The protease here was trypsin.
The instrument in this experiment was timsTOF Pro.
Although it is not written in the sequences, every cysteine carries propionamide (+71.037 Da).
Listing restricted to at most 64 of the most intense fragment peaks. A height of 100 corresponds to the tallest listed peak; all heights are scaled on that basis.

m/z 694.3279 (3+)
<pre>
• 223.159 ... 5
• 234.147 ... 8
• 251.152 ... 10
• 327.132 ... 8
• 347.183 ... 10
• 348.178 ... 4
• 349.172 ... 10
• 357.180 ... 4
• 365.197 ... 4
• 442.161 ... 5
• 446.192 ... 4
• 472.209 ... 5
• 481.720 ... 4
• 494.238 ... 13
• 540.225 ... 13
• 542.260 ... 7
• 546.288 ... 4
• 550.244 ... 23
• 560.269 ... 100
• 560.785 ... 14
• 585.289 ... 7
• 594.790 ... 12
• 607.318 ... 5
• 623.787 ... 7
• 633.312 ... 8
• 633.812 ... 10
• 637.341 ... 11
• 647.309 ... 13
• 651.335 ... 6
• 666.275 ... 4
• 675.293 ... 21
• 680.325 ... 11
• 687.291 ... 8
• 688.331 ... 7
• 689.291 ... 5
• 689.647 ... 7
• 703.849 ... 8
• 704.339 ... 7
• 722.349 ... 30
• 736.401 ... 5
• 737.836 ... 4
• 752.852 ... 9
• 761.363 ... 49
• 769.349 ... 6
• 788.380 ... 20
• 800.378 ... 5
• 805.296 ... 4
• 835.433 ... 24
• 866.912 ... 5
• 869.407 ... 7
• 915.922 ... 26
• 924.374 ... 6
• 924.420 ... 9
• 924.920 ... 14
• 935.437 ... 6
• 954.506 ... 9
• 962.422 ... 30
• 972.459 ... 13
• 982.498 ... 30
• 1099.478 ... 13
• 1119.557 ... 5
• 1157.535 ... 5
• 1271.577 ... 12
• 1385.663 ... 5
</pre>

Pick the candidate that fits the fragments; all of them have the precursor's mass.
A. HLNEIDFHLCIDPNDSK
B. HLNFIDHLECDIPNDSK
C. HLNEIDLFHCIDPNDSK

HLNEIDLFHCIDPNDSK, choice C. Looking at matched b and y ions, we get 23 for A, 15 for B and 27 for C.

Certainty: 99%
Annotated peaks:
| m/z | ion |
|---|---|
| 223.16 | a2 |
| 234.15 | y2 |
| 251.15 | b2 |
| 327.13 | internal DPN |
| 347.18 | b3-18 |
| 349.17 | y3 |
| 357.18 | internal LNE |
| 365.20 | b3 |
| 446.19 | y4-17 |
| 481.72 | y8^2 |
| 494.24 | b4 |
| 540.23 | internal HCID |
| 542.26 | y5-18 |
| 550.24 | y9^2 |
| 560.27 | y5 |
| 607.32 | b5 |
| 623.79 | y10^2 |
| 647.31 | b10^2 |
| 675.29 | y6 |
| 680.33 | y11^2 |
| 688.33 | prec-18^3 |
| 703.85 | b11^2 |
| 704.34 | b6-18 |
| 722.35 | b6 |
| 737.84 | y12^2 |
| 752.85 | b12-17^2 |
| 761.36 | b12^2 |
| 788.38 | y7 |
| 835.43 | b7 |
| 866.91 | b14^2 |
| 915.92 | y15^2 |
| 924.42 | b15^2 |
| 924.92 | b15^2 isotope |
| 954.51 | a8 |
| 962.42 | y8 |
| 972.46 | y16^2 |
| 982.50 | b8 |
| 1099.48 | y9 |
| 1119.56 | b9 |